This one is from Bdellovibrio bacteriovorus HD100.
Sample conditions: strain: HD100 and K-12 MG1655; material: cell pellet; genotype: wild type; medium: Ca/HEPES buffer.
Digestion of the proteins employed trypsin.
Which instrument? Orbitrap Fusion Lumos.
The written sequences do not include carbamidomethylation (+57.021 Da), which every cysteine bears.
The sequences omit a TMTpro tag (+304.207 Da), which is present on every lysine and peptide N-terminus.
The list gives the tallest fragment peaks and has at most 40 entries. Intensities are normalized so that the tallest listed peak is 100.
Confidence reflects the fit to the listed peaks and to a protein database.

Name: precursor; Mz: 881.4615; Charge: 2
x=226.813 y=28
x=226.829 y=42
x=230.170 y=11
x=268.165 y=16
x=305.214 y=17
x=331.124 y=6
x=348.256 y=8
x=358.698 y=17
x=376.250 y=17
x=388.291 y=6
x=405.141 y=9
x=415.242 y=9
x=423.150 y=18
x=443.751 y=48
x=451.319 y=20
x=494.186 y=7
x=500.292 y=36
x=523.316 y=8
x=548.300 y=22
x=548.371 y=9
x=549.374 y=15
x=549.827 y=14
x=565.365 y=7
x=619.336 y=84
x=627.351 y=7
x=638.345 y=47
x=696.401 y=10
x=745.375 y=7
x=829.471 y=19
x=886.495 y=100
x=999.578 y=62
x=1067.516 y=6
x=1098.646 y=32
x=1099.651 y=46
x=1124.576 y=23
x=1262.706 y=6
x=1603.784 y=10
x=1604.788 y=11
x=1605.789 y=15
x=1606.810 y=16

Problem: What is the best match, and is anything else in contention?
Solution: AFDPMAEMNK (very high, 99%)

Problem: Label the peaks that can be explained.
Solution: cleaved tag 305.214; a1 348.256; b1 376.250; y1 451.319; b2 523.316; y2 565.365; b3 638.345; y3 696.401; y7 1124.576

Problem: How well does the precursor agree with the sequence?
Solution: The calculated m/z equals 881.4616; accordingly, the error equals -0.1 ppm.

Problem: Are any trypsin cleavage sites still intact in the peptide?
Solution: Missed sites: 0.

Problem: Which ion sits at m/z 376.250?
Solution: The peak at m/z 376.250 is b1: the first residue (A), charge 1+.